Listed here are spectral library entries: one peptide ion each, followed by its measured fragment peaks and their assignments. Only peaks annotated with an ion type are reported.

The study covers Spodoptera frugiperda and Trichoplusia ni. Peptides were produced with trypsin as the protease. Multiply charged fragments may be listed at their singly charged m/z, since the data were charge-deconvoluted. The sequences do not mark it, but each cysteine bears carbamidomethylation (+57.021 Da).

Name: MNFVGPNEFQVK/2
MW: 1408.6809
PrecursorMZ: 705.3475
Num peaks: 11
120.081 12 Imm-F
129.102 12 y1-H2O
147.113 12 y1
246.091 64 b2
374.240 9 y3
393.160 37 b3
521.308 10 y4
861.452 24 y7
918.470 100 y8
1017.542 23 y9
1164.604 9 y10
Confidence: 99%

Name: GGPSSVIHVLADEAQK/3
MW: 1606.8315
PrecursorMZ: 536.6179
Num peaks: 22
129.102 6 y1-H2O
147.113 8 y1
157.097 6 internal PS-CO
185.092 4 internal PS
258.143 4 y2-NH3
346.208 4 y3
350.219 4 internal VIH
371.193 4 internal PSSV
437.251 6 internal SVIH
475.251 6 y4
484.278 6 internal PSSVI
590.275 7 y5
621.335 40 internal PSSVIH
661.315 26 y6
774.400 55 y7
873.470 32 y8
1010.528 44 y9
1123.615 10 y10
1309.714 28 y12
1378.732 11 y13-H2O
1396.745 61 y13
1493.798 100 y14
Confidence: 99%

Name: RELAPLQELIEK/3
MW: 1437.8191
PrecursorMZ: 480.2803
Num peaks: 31
129.102 3 y1-H2O
130.086 2 y1-NH3
147.113 4 y1
183.149 4 internal PL-CO
211.144 2 internal PL
215.139 1 internal EL-CO
243.133 3 internal EL
258.108 3 internal QE
258.144 6 y2-H2O
276.156 6 y2
284.166 6 b5^2+
286.150 2 b2
371.190 4 internal LQE
389.239 7 y3
399.236 11 b3
442.277 12 a4
470.273 100 b4
476.768 2 y8-NH3^2+
485.281 2 y8^2+
502.322 5 y4
613.349 3 y5-H2O
631.365 13 y5
652.415 10 a6
680.410 20 b6
741.414 4 y6-H2O
742.398 15 y6-NH3
759.427 19 y6
808.468 2 b7
872.517 5 y7
937.507 2 b8
969.570 2 y8
Confidence: 99%

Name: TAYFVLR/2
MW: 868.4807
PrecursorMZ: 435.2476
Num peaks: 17
120.081 16 Imm-F
136.076 41 Imm-Y
145.098 58 a2
158.092 7 y1-NH3
173.092 21 b2
175.119 44 y1
271.175 16 y2-NH3
283.143 12 internal YF-CO
288.203 6 y2
311.139 12 internal YF
370.243 2 y3-NH3
387.272 25 y3
410.206 2 internal YFV
534.341 59 y4
680.375 2 y5-NH3
697.404 100 y5
768.441 17 y6
Confidence: 99%